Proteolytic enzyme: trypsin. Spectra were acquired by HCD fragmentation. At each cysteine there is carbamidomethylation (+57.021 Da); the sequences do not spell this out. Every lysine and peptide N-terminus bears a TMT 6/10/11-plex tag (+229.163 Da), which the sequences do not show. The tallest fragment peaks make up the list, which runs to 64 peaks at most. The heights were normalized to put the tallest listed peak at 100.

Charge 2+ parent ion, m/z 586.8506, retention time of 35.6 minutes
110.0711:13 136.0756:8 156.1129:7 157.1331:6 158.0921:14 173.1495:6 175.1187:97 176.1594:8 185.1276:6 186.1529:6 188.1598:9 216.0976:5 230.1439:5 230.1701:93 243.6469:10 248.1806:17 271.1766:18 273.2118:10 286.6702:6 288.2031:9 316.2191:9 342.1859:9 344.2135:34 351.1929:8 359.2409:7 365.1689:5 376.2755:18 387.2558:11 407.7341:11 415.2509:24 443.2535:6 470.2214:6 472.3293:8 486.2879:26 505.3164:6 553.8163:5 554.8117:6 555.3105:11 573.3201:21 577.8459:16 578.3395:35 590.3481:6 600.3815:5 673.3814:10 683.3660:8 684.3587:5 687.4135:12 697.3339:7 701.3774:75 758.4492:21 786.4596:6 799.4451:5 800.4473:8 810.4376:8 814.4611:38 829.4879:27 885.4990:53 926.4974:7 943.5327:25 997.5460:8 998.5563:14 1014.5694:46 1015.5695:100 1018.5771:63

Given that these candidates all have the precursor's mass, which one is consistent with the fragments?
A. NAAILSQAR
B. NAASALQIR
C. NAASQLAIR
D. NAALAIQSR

Candidate C. b and y ions that find a matching peak: 7 for A, 11 for B, 15 for C and 7 for D.

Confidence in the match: almost certain
Fragment annotation: 157.1331 LA-CO internal; 158.0921 y1-NH3+; 175.1187 y1+; 185.1276 LA internal; 216.0976 SQ internal; 230.1701 whole tag; 271.1766 y2-NH3+; 288.2031 y2+; 316.2191 a1+; 344.2135 b1+; 359.2409 y3+; 387.2558 a2+; 415.2509 b2+; 472.3293 y4+; 486.2879 b3+; 555.3105 b4-H2O+; 573.3201 b4+; 577.8459 precursor-H2O++; 578.3395 precursor-NH3++; 600.3815 y5+; 673.3814 a5+; 683.3660 b5-H2O+; 687.4135 y6+; 701.3774 b5+; 758.4492 y7+; 814.4611 b6+; 829.4879 y8+; 885.4990 b7+